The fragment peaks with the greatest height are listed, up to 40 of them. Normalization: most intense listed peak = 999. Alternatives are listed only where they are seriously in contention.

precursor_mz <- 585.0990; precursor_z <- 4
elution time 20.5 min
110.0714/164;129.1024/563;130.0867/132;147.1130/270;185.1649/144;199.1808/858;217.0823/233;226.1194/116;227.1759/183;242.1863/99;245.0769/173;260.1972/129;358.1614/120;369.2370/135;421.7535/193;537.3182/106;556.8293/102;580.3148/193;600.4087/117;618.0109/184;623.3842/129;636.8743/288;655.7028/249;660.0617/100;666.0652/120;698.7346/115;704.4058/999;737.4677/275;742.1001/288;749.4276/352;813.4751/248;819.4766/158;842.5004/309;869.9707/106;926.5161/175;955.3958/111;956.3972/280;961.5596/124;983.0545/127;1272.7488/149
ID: IIDELKKPQPTISHHLNILK - high, 99%
Modifications: none
Chemical formula: C107H181N29O29
Theoretical neutral mass: 2336.3580 Da
Precursor mass error: +3.8 ppm
Matched intensity: 74%
Bond coverage: 12 of 19
Protein match: ArsR family transcriptional regulator (MMP1442, Q6LXB0)
Position in protein: 41-60
Protein's organism: Methanococcus maripaludis
Order taken from the database: E4-K6, P8-Q9, P10-I12, S13-H14, L16-N17
Peak identities:
y(1): 147.1130
y(2): 260.1972
y(5): 600.4087
y(6): 737.4677
y(6)^2+: 369.2370
y(8): 961.5596
y(11): 1272.7488
y(11)^2+: 636.8743
y(13)^2+: 749.4276
y(14)^2+: 813.4751
y(17)^3+: 666.0652
y(18)^3+: 704.4058
y(19)^3+: 742.1001
y(19)^4+: 556.8293
b(2): 227.1759
b(17)^2+: 983.0545
b(17)^3+: 655.7028
y(1)-H2O: 129.1024
y(1)-NH3: 130.0867
y(2)-H2O: 242.1863
a(2): 199.1808
internal DE-CO: 217.0823
internal PQ: 226.1194
internal DE: 245.0769
internal IDE: 358.1614
imm. H: 110.0714

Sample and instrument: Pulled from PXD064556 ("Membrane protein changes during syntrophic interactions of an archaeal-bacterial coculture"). The study covers Nitratidesulfovibrio vulgaris str. Hildenborough and Methanococcus maripaludis S2. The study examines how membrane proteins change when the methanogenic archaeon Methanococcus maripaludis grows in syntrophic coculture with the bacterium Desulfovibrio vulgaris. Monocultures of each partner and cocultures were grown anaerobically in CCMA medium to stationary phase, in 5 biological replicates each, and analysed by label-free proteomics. Conditions of this sample: treatment: monoculture; material: whole cells; medium: CCMA medium, anaerobic, 37 °C; time: stationary phase. Enzyme used for proteolysis: trypsin. The spectra come from Orbitrap Exploris 480, and fragmentation was by HCD.